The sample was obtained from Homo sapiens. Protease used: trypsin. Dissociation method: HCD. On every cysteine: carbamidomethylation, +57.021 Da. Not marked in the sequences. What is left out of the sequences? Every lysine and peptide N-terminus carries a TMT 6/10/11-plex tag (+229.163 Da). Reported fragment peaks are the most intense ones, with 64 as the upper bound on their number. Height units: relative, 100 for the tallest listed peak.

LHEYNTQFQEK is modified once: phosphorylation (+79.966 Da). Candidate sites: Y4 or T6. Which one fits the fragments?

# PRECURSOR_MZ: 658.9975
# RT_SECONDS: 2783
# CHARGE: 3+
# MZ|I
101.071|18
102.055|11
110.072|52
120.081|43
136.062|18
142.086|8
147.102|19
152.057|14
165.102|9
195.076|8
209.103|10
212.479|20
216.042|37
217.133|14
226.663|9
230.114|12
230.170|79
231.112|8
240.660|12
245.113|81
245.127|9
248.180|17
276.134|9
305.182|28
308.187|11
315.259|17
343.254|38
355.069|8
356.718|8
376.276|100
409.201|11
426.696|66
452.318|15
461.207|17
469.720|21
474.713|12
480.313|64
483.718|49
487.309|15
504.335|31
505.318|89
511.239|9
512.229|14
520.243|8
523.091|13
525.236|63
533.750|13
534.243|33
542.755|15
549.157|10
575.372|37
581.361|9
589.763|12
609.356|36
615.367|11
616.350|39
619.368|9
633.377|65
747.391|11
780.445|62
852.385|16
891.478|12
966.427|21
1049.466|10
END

Compatible with b4++ at 426.696, b5++ at 483.718 and b5+ at 966.427: Y4. Not compatible: T6. So it is Y4: LHEY[Phospho]NTQFQEK.

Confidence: high, 99%
Interpreted peaks:
| m/z | ion |
|---|---|
| 101.071 | imm. Q |
| 102.055 | imm. E |
| 110.072 | imm. H |
| 120.081 | imm. F |
| 216.042 | imm. Y(ph) |
| 230.114 | TQ internal |
| 230.170 | intact tag |
| 240.660 | b2++ |
| 276.134 | QF internal |
| 305.182 | b3++ |
| 308.187 | y3-H2O++ |
| 315.259 | a1+ |
| 343.254 | b1+ |
| 376.276 | y1+ |
| 426.696 | b4++ |
| 452.318 | a2+ |
| 474.713 | b5-H2O++ |
| 480.313 | b2+ |
| 483.718 | b5++ |
| 487.309 | y2-H2O+ |
| 505.318 | y2+ |
| 525.236 | b6-H2O++ |
| 534.243 | b6++ |
| 581.361 | a3+ |
| 589.763 | b7-NH3++ |
| 609.356 | b3+ |
| 615.367 | y3-H2O+ |
| 616.350 | y3-NH3+ |
| 633.377 | y3+ |
| 780.445 | y4+ |
| 852.385 | b4+ |
| 891.478 | y5-NH3+ |
| 966.427 | b5+ |
| 1049.466 | b6-H2O+ |